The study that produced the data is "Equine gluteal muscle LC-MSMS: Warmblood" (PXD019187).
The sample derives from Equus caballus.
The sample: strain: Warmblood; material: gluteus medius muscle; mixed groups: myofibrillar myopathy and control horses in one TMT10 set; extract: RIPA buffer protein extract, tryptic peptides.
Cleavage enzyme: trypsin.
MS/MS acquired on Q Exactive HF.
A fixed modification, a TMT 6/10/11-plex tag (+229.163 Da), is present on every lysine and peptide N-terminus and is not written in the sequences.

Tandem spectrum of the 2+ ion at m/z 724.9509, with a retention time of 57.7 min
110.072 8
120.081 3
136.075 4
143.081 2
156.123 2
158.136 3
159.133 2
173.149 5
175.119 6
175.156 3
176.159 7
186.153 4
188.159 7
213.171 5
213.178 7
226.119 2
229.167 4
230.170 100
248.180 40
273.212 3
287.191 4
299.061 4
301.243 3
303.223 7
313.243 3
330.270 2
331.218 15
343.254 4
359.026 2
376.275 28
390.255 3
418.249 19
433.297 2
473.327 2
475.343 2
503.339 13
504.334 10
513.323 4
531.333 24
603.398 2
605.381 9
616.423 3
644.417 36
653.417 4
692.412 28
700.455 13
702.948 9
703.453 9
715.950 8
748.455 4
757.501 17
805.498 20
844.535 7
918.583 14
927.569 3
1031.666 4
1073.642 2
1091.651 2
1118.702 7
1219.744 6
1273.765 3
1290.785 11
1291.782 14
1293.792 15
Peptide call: TSILISTQK
Match confidence: very high, 99%
Monoisotopic mass: 1447.9016 Da
Mass error: -9.9 ppm
Explained intensity: 61%
Backbone bonds with an ion: 8 of 8
Observed mass: 1447.887 Da
Residues whose order the peaks leave open: none
Fragment annotation: whole tag = 230.170; b4 = 644.417; y4 = 692.412; y1 = 376.275; b3 = 531.333; y5 = 805.498; b2 = 418.249; b5 = 757.501; b1 = 331.218; y6 = 918.583; a3 = 503.339; y2 = 504.334; y3 = 605.381; p-H2O^2 = 715.950; y8 = 1118.702; a1 = 303.223; b6 = 844.535; y7 = 1031.666; b3-H2O = 513.323; a4 = 616.423; a2 = 390.255; b7-H2O = 927.569; b8 = 1073.642